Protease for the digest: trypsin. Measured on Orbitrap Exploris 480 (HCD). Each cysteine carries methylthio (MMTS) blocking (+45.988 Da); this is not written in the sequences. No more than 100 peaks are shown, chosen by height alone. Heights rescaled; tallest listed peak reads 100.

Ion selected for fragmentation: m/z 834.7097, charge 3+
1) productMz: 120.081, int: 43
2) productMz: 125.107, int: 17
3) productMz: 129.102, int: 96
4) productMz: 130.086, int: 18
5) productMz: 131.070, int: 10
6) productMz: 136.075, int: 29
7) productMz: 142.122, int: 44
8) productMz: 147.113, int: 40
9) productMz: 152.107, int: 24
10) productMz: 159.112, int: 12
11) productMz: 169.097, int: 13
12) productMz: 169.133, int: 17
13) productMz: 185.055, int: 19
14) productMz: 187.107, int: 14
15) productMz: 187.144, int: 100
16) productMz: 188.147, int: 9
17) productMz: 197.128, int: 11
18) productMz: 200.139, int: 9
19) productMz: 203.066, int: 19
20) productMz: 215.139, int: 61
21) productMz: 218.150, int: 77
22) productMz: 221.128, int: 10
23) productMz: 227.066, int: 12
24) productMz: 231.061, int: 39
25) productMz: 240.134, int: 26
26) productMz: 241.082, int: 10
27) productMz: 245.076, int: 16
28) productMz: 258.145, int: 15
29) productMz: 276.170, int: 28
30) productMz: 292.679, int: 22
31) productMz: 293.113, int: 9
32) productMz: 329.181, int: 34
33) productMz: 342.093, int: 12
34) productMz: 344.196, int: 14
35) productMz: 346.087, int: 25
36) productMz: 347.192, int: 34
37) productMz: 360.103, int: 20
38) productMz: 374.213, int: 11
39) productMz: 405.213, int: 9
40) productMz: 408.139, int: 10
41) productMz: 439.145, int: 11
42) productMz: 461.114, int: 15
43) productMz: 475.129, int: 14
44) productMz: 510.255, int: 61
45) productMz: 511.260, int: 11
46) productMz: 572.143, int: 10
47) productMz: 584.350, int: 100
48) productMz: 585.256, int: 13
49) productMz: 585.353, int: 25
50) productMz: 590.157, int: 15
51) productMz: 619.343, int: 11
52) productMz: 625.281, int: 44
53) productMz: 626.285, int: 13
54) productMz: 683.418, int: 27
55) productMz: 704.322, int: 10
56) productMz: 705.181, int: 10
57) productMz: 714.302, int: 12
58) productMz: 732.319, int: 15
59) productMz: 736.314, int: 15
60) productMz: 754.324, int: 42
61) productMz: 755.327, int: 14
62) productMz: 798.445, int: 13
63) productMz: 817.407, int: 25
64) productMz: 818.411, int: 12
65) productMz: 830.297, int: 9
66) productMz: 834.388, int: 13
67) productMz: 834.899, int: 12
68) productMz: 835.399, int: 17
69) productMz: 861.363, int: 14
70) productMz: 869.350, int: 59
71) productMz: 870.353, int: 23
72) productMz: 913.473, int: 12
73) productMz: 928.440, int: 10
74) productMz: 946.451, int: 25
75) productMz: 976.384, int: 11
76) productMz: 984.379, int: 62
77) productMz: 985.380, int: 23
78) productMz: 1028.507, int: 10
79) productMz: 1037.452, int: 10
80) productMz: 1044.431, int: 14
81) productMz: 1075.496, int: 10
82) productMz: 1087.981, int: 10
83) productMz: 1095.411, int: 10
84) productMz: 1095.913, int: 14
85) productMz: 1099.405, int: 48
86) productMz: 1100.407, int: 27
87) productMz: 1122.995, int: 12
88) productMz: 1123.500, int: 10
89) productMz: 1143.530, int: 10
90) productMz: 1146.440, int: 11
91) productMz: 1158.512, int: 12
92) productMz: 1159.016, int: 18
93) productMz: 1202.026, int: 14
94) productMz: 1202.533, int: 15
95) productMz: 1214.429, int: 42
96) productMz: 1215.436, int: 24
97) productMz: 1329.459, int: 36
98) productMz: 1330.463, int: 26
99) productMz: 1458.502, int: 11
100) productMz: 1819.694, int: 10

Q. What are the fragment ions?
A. 159.112 = a2, 169.097 = b2-H2O, 187.107 = b2, 240.134 = b3-H2O, 258.145 = b3, 292.679 = y5++, 329.181 = b4, 374.213 = y3, 584.350 = y5, 585.353 = y5 13C, 683.418 = y6, 798.445 = y7, 913.473 = y8, 1028.507 = y9, 1122.995 = y20++, 1123.500 = y20++ 13C, 1143.530 = y10, 1158.512 = y21++, 1159.016 = y21++ 13C, 1202.026 = y22++, 1202.533 = y22++ 13C, 1819.694 = b17

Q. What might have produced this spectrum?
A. VSAATADRDLDDEDDDDVPLAQR - confident, 99%

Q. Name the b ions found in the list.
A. b2, b3, b4 and b17.

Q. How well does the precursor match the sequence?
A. A theoretical m/z of 834.7124 puts the error at -3.2 ppm.